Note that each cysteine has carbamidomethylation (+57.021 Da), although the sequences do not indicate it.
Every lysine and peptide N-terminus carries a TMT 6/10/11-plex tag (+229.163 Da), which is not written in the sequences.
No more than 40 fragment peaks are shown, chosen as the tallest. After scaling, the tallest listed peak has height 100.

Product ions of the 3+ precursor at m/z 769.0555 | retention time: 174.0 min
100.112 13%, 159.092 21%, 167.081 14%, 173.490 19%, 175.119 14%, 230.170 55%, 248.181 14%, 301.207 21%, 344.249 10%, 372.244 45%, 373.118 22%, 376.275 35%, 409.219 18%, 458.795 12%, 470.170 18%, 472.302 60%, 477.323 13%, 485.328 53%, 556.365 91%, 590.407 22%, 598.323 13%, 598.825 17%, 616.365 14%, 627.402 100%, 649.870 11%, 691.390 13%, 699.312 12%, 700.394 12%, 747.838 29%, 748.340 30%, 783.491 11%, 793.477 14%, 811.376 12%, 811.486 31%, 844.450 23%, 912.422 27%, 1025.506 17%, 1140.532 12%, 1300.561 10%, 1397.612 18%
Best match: AAIAAPSPPCDITCLESFR
Confidence in the match: firm, 99%
Alternatives: none found
Mods: only the fixed ones
Calculated mass: 2304.1445 Da
Precursor error: +0.1 ppm
Matched intensity: 67%
Bond coverage: 14 of 18
Assignments:
| m/z | ion |
|---|---|
| 175.119 | y1 |
| 230.170 | whole tag |
| 301.207 | b1 |
| 344.249 | a2 |
| 372.244 | b2 |
| 373.118 | internal-PCD |
| 409.219 | y3 |
| 470.170 | internal-PPCD |
| 485.328 | b3 |
| 556.365 | b4 |
| 627.402 | b5 |
| 699.312 | y11++ |
| 747.838 | y12++ |
| 748.340 | y12++ M+1 |
| 783.491 | a7 |
| 793.477 | b7-H2O |
| 811.376 | y6 |
| 811.486 | b7 |
| 912.422 | y7 |
| 1025.506 | y8 |
| 1140.532 | y9 |
| 1300.561 | y10 |
| 1397.612 | y11 |

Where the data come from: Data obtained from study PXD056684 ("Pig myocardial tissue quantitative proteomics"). The sample is from Sus scrofa domesticus. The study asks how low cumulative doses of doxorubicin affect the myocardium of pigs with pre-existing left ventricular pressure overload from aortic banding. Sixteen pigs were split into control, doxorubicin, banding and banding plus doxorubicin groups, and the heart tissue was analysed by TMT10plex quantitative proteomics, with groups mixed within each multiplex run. Sample conditions: strain: Large White; material: myocardial tissue. Protease for the digest: trypsin. Spectra were recorded on Orbitrap Fusion using HCD fragmentation.